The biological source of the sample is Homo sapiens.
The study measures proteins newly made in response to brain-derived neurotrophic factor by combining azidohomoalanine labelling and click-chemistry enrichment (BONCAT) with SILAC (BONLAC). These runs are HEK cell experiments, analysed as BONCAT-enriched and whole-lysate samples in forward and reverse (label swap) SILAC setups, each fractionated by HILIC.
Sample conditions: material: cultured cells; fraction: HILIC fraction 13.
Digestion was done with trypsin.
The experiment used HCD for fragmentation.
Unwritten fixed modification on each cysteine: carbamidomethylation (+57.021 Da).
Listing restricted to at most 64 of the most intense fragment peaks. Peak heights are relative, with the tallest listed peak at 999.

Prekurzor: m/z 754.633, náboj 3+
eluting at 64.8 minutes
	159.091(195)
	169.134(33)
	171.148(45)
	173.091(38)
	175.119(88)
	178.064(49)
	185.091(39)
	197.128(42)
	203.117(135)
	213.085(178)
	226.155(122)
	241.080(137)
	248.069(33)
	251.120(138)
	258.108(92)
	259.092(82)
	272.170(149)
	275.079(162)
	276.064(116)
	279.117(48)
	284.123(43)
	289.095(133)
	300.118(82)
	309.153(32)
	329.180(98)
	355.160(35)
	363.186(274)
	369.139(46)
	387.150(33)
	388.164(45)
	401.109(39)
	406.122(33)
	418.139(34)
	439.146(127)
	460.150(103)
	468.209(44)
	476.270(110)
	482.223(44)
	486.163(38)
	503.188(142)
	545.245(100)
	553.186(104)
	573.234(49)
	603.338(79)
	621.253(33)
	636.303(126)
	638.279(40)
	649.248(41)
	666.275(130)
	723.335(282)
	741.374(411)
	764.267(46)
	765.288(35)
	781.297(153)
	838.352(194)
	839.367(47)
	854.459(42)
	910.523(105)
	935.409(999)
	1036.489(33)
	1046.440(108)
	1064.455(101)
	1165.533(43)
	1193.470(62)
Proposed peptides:
#1 FMCNLDCQEEPDSCISEK	very strong
Mods: only the fixed ones; Theoretical neutral mass: 2260.8745 Da; Explained intensity: 68%; Order not shown by the fragments: F1-M2, C7-E9, S16-K18
Identified fragments: 935.409 (y8), 723.335 (y6), 363.186 (y3), 838.352 (y7), 213.085 (int(PD)), 275.079 (int(CN)), 781.297 (b6), 503.188 (int(CNLD)), 251.120 (a2), 241.080 (int(EE-H2O)), 289.095 (int(CQ)), 666.275 (b5), 439.146 (b3), 636.303 (y5), 276.064 (int(DC)), 476.270 (y4), 1046.440 (y9-H2O), 553.186 (b4), 460.150 (int(PDSC)), 1064.455 (y9), 258.108 (int(QE)), 300.118 (int(PDS)), 259.092 (int(EE)), 573.234 (int(PDSCI)), 279.117 (b2), 369.139 (int(QEE-H2O)), 764.267 (b6-NH3), 388.164 (int(CNL)), 468.209 (y8^2), 649.248 (b5-NH3), 638.279 (a5), 185.091 (int(PD-CO)), 173.091 (y3-H2O^2), 418.139 (int(CQE)), 406.122 (int(MCN)), 387.150 (int(QEE)), 248.069 (int(SC))